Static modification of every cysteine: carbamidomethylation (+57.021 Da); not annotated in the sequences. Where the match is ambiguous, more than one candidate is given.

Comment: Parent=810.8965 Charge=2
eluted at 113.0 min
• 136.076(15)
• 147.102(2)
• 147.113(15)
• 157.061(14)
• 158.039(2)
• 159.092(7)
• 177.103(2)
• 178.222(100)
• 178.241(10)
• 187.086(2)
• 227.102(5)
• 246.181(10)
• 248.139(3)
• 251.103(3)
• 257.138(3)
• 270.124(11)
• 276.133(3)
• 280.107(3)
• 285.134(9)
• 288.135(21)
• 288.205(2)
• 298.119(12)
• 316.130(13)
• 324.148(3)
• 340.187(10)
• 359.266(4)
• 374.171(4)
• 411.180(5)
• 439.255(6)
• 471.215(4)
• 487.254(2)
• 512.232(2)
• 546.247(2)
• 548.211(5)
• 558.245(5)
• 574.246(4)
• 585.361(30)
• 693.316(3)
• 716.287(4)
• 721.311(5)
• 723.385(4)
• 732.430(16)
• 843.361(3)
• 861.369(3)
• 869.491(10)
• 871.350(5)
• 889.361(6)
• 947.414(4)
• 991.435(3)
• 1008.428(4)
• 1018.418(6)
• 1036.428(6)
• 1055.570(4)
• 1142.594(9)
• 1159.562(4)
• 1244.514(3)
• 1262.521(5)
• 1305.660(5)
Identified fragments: 136.076 is Y immonium | 147.113 is y1 | 159.092 is W immonium | 227.102 is PE internal | 246.181 is y2 | 251.103 is YS internal | 257.138 is HF-CO internal | 285.134 is HF internal | 288.135 is a2 | 298.119 is b2-H2O | 316.130 is b2 | 324.148 is WH internal | 340.187 is PEL internal | 359.266 is y3 | 374.171 is FPE internal | 411.180 is SWH internal | 439.255 is PELV internal | 471.215 is WHF internal | 487.254 is FPEL internal | 548.211 is b4-H2O | 558.245 is b8-H2O(2+) | 585.361 is y5 | 732.430 is y6 | 861.369 is a6 | 869.491 is y7 | 871.350 is b6-H2O | 889.361 is b6 | 1018.418 is b7-H2O | 1036.428 is b7 | 1055.570 is y8 | 1142.594 is y9 | 1244.514 is b9-H2O | 1262.521 is b9 | 1305.660 is y10
Best hit: EWYSWHFPELVK (prob. 99%)
Molecular formula: C81H105N17O19
Calculated mass: 1619.7773 Da
Mass error: +0.7 ppm
Matched intensity: 58%
Bonds covered: 9 of 11
Residues whose order the peaks leave open: E1-W2, P8-E9

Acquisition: Derived from Arabidopsis thaliana. Conditions of this sample: strain: Col-0; method: IP-MS, 140 min gradient, Orbitrap. Enzymatic digestion was performed using trypsin. The spectra were recorded with HCD fragmentation.